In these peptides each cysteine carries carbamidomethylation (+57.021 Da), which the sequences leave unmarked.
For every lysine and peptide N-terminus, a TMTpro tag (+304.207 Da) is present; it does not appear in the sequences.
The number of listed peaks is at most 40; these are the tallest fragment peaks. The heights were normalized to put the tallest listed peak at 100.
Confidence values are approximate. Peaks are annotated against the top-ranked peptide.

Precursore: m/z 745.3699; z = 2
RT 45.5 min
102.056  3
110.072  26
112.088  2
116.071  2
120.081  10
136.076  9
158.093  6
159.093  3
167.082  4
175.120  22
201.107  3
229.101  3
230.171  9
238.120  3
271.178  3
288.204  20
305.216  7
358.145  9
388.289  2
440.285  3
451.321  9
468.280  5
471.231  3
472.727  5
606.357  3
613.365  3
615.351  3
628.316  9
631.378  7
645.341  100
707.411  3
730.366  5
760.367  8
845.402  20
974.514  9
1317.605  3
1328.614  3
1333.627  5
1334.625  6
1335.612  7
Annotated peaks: 175.120 y1 +R | 288.204 y2 +L | 645.341 y5 +PME | 760.367 y6 +D | 468.280 b1 +Y | 615.351 b2 +F | 845.402 b4 +DD | 158.093 y1-NH3 | 271.178 y2-NH3 | 628.316 y5-NH3 | 440.285 a1 | 201.107 int PM-CO | 229.101 int PM | 358.145 int PME | 471.231 int PMEL | 102.056 immonium E | 112.088 immonium R-NH3 | 120.081 immonium F | 136.076 immonium Y | 305.216 intact tag
Peptide call: YFDDPMELR 0.99
Modified residues: only the fixed ones
Formula: C61[13C]7H101N13[15N]2O20S
Calculated monoisotopic mass: 1488.7244 Da
Share of listed intensity explained: 68%
Bond coverage: 6 of 8
From protein: ADP-ribosylation factor GTPase-activating protein 3 (Arfgap3, Q9D8S3)
Location: 363-371
Protein's organism: Mus musculus
Measured neutral mass: 1488.725 Da
Order not fixed by the main ion series: P5-E7

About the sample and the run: Source organism: Mus musculus. Digestion protease: trypsin. The measurements were made on Orbitrap Fusion Lumos.